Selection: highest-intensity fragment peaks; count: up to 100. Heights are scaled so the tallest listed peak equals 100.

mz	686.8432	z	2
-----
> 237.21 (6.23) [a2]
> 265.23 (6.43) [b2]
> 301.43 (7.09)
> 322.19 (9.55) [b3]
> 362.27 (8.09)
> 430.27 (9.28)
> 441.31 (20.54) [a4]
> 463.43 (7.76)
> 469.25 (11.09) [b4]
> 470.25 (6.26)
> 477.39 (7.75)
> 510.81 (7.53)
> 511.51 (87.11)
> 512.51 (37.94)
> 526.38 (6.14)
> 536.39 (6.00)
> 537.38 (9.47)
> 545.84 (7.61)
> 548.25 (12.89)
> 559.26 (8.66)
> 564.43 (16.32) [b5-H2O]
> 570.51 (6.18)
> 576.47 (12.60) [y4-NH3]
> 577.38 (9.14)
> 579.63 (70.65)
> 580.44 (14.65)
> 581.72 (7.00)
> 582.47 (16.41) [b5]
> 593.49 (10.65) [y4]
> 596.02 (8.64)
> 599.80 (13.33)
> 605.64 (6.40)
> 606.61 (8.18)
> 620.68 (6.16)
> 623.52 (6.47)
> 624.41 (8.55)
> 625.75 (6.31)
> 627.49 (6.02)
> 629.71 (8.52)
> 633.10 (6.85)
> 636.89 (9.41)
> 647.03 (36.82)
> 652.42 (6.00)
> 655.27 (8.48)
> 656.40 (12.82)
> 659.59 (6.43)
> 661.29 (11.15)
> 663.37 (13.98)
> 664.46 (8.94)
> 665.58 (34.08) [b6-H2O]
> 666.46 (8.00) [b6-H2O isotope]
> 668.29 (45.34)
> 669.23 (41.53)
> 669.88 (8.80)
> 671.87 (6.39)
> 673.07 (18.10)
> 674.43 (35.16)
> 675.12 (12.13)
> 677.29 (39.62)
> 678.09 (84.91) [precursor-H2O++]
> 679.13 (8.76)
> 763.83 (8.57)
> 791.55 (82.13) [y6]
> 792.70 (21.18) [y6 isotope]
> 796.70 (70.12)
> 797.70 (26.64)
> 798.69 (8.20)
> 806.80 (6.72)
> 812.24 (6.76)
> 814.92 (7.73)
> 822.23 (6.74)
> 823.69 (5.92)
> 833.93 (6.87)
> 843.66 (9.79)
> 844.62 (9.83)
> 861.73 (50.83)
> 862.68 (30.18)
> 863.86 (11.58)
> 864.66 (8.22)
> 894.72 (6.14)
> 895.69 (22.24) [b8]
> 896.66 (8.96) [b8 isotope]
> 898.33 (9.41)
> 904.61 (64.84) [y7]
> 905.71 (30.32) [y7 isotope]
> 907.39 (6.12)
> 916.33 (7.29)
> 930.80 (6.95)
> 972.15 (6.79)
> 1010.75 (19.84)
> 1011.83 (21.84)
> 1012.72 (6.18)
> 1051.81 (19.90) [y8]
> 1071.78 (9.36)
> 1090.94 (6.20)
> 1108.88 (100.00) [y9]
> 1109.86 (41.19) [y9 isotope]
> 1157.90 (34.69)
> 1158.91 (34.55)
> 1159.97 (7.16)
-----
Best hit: TYGFLTPDLW[Dioxidation]K
Confidence in the match: 0.85
Alternatives: other - 0.15
Molecular formula: C66H93N13O19 | Calculated monoisotopic mass: 1371.6711 Da | Share of listed intensity explained: 34% | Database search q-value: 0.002 | Residues the ladder does not order: T1-Y2, T6-P7, L9-K11

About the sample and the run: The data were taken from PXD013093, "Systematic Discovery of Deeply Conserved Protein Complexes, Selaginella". In terms of species, the sample is from Selaginella moellendorffii. Recorded for this sample: run type: fraction series; material: green tissue; extract: native protein extract, size exclusion chromatography; fraction: SEC fraction 03. Protein cleavage by trypsin. MS/MS acquired on Orbitrap Fusion Lumos. Fragment tolerance: 0.5 m/z.